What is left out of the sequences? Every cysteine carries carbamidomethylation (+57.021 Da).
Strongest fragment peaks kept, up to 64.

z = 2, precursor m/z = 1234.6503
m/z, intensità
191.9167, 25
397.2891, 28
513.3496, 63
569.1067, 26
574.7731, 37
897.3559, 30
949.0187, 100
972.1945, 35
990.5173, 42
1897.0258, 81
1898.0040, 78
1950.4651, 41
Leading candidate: VSQDAAPGSPLDKLVSSTSDLPKR (low)
Precursor neutral mass: 2467.286 Da
Identified fragments: 513.3496: y4, 949.0187: y18^2, 990.5173: y9, 1897.0258: y18

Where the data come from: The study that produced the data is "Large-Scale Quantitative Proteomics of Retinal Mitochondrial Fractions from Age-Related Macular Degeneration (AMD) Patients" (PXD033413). Source species: Homo sapiens. The sample: material: retinal pigment epithelium, organelle-enriched fraction; clinical group: no AMD (Minnesota Grading System stage 1). The protease here was trypsin. Data acquired on Orbitrap Fusion Lumos.